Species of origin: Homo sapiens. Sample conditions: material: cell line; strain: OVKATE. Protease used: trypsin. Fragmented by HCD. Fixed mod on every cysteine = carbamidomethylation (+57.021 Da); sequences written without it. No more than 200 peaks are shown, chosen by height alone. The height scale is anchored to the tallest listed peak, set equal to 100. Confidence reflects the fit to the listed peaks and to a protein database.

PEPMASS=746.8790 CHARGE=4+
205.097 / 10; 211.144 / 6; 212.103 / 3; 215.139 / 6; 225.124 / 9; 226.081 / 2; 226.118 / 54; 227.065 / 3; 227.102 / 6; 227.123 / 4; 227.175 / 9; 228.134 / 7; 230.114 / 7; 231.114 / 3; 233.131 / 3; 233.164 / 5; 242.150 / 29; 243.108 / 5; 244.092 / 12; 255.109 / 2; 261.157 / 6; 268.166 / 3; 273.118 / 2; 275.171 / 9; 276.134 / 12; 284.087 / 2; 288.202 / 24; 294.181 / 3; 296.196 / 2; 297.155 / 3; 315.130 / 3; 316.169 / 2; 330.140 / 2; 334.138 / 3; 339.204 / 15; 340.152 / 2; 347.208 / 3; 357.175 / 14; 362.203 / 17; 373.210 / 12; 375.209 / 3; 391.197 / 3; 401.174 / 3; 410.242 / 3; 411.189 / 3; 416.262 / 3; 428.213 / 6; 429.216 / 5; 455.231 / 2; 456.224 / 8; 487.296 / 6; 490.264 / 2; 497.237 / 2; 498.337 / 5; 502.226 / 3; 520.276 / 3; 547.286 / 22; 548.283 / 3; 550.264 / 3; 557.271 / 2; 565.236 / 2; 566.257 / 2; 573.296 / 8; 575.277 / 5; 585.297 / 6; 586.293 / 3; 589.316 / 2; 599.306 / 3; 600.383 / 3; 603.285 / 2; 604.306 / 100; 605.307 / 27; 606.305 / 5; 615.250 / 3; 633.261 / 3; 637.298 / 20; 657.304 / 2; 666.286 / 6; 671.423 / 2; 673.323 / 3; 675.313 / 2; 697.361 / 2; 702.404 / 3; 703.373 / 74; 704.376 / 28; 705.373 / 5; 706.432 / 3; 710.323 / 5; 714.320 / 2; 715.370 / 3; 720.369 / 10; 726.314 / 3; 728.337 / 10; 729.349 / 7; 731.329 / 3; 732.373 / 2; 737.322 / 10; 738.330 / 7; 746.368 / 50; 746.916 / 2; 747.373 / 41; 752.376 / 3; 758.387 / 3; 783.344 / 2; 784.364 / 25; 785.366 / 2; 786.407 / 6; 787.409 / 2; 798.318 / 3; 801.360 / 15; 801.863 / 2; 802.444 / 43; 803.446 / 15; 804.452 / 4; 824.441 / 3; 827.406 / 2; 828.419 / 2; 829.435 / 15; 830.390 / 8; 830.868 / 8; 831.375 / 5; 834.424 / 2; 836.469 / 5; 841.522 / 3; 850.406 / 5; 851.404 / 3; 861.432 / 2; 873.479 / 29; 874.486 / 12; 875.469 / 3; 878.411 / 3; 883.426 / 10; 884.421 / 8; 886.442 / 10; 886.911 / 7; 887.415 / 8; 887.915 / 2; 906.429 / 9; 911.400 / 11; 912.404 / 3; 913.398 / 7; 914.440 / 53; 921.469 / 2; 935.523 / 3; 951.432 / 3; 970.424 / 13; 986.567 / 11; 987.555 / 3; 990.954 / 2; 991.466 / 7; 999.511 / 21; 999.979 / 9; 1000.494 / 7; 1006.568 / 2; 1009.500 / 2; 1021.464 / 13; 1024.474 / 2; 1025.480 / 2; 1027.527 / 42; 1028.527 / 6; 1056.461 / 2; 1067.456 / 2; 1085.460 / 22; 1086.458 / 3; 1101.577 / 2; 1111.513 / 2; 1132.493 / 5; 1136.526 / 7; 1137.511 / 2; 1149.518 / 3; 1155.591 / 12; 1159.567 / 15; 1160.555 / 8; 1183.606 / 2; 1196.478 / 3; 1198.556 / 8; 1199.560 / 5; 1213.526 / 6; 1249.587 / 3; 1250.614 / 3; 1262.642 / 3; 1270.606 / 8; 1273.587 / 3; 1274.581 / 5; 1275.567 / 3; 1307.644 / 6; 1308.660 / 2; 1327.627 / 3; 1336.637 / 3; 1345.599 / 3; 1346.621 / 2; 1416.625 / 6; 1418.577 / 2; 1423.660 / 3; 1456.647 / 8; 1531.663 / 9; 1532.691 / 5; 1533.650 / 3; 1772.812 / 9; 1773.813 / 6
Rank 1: LQDAFSSIGQSCHLDLPQIAVVGGQSAGK selected as M+1 (confidence 85%); or none of these (confidence 15%)
PTMs: only the fixed ones
Calculated mass: 2982.4869 Da
Intensity explained: 35%
Protein's organism: Homo sapiens
Precursor neutral mass: 2983.487 Da (M+1 peak)
Residues the ladder does not order: L1-Q2, S6-D15, P17-Q18, A27-K29
Identified fragments: 275.171 [y3]; 362.203 [y4]; 490.264 [y5]; 547.286 [y6]; 604.306 [y7]; 703.373 [y8]; 802.444 [y9]; 873.479 [y10]; 986.567 [y11]; 242.150 [b2]; 357.175 [b3]; 428.213 [b4]; 575.277 [b5]; 830.390 [b15++]; 1772.812 [b16]; 886.911 [b16++]; 586.293 [y7-H2O]; 836.469 [y17-H2O++]; 225.124 [b2-NH3]; 340.152 [b3-NH3]; 411.189 [b4-NH3]; 557.271 [b5-H2O]; 731.329 [b7-H2O]; 878.411 [b16-NH3++]; 990.954 [b18-NH3++]; 243.108 [GGQ internal]; 255.109 [GQS-H2O internal]; 273.118 [GQS internal]; 315.130 [QDA internal]; 330.140 [GGQS internal]; 334.138 [DAF internal]; 339.204 [LPQ internal]; 410.242 [PQIA internal]; 605.307 [y7 13C]; 606.305 [y7 13C2]; 704.376 [y8 13C]; 705.373 [y8 13C2]; 803.446 [y9 13C]; 804.452 [y9 13C2]; 874.486 [y10 13C]; 887.415 [b16++ 13C]; 887.915 [b16++ 13C2]; 1773.813 [b16 13C]